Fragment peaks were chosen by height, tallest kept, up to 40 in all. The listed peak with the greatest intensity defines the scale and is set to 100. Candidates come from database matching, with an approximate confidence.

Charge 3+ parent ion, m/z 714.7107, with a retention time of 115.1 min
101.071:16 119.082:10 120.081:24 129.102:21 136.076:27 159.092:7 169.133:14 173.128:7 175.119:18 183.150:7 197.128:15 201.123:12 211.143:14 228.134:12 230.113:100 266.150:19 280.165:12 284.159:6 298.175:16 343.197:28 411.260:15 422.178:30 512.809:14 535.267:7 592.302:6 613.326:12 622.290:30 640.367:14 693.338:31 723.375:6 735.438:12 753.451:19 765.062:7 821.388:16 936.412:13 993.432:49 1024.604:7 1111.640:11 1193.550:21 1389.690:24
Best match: TQIPLSLPVSLGDQASISC[+57.0215]R (confidence 99%)
PTMs: carbamidomethylation on C19; Molecular formula: C91H156N26O31S; Explained intensity: 77%; Source protein: Light chain kappa (Igk, A0A125T906); Protein's organism: Mus musculus; Measured neutral mass: 2141.110 Da; Residues the ladder does not order: T1-Q2, P4-S6, P8-V9, S10-L11, S18-C19
Labelled peaks: [(175.119, "y1"), (422.178, "y3"), (535.267, "y4"), (622.290, "y5"), (693.338, "y6"), (821.388, "y7"), (936.412, "y8"), (993.432, "y9"), (1193.550, "y11"), (1389.690, "y13"), (230.113, "b2"), (343.197, "b3"), (640.367, "b6"), (753.451, "b7"), (735.438, "b7-H2O"), (169.133, "int(PV-CO)"), (173.128, "int(LS-CO)"), (183.150, "int(IP-CO)"), (197.128, "int(PV)"), (201.123, "int(LS)"), (211.143, "int(IP)"), (266.150, "int(PVS-H2O)"), (280.165, "int(PLS-H2O)"), (284.159, "int(PVS)"), (298.175, "int(PLS)"), (411.260, "int(IPLS)"), (101.071, "Q immonium")]

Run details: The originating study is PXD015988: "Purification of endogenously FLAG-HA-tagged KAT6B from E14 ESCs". Species: Mus musculus. The sample: strain: E14 embryonic stem cells; material: nuclear extract; genotype: endogenous N-terminal FLAG-HA-tagged Kat6b; treatment: FLAG affinity purification, bait KAT6B; extract: anti-FLAG pull-down eluate, in-gel trypsin digest. The sample was digested using trypsin. How were the spectra acquired? On Orbitrap Fusion Lumos, using HCD.